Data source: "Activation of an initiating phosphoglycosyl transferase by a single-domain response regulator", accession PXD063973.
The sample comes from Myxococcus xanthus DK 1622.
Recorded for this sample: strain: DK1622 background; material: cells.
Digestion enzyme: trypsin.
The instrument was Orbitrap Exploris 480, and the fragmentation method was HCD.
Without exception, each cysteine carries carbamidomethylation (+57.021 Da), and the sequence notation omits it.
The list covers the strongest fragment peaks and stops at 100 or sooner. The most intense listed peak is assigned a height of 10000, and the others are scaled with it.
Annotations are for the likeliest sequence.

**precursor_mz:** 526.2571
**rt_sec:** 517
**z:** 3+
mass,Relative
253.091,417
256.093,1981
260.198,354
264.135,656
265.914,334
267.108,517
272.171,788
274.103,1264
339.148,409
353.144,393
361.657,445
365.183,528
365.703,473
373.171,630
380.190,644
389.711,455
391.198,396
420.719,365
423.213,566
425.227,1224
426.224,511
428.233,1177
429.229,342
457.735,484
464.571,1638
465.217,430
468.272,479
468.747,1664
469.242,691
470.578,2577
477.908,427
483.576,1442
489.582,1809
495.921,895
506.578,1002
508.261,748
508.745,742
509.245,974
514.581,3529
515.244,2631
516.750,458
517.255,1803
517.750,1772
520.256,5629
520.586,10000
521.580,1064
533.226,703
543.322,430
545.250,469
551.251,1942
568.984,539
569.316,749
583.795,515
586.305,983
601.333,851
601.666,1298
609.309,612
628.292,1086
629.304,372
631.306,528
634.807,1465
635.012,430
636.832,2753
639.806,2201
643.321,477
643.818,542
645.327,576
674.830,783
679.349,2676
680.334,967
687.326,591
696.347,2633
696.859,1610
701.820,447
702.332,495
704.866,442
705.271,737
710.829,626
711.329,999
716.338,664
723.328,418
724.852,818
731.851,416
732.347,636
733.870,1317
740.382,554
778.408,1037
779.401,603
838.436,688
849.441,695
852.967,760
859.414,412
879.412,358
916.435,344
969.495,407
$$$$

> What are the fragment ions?
272.17: y2; 645.33: y5; 428.23: y7^2; 586.31: y9^2; 643.32: y10^2; 724.85: y11^2; 361.66: b5^2; 701.82: b11^2; 468.27: y4-17; 628.29: y5-17; 838.44: y7-17; 634.81: y10-17^2; 716.34: y11-17^2; 545.25: b4-17; 705.27: b5-17; 353.14: b5-17^2; 264.14: a2; 520.26: parent-18^3; 520.59: parent-17^3; 643.82: y10^2 isotope

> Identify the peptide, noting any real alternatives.
QYNRCPLCGRPR
Est. probability: 99%